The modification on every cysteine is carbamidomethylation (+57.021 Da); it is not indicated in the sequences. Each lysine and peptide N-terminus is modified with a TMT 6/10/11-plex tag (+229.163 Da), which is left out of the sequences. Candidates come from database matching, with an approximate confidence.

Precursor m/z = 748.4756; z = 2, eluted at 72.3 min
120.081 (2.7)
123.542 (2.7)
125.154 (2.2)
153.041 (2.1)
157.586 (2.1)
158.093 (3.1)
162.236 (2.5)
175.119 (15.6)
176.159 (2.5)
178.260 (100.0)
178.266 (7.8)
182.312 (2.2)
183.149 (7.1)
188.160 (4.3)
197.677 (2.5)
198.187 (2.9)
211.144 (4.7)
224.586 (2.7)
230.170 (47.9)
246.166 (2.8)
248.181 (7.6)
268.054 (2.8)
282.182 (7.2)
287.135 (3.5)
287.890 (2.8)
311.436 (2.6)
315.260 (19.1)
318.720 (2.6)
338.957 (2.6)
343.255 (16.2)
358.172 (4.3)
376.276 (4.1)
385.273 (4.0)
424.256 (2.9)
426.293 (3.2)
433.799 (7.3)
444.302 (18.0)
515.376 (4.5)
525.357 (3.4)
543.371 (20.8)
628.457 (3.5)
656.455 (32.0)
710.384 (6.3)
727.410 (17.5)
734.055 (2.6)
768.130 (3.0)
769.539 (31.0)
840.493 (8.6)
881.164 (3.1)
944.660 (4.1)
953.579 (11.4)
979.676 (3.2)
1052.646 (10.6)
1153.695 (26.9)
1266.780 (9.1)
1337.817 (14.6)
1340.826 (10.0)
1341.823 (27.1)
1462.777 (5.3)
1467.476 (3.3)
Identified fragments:
m/z 158.093: y1-NH3
m/z 175.119: y1
m/z 183.149: internal LP-CO
m/z 211.144: internal LP
m/z 230.170: intact tag
m/z 282.182: internal PIA
m/z 287.135: y2-NH3
m/z 315.260: a1
m/z 343.255: b1
m/z 358.172: y3-NH3
m/z 424.256: internal PIAAA
m/z 426.293: b2-H2O
m/z 444.302: b2
m/z 515.376: a3
m/z 525.357: b3-H2O
m/z 543.371: b3
m/z 628.457: a4
m/z 656.455: b4
m/z 710.384: y7-NH3
m/z 727.410: y7
m/z 769.539: b5
m/z 840.493: y8
m/z 953.579: y9
m/z 979.676: b7
m/z 1052.646: y10
m/z 1153.695: y11
Proposed peptide: LTVLLPIAAAER 0.99
PTMs: only the fixed ones | Chemical formula: C66[13C]4H123N16[15N]O18 | Precursor mass error: +2.0 ppm | Order taken from the database: P6-I7, A8-E11

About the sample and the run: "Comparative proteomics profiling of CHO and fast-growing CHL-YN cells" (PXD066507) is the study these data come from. Material from Cricetulus griseus was analysed. Experimental condition: tmt channels: CHO-K1-IgG cells, CHL-YN-IgG cells, lung tissue (triplicates); fraction: 23. Enzyme: trypsin. MS/MS on Orbitrap Fusion Lumos, fragmentation by HCD.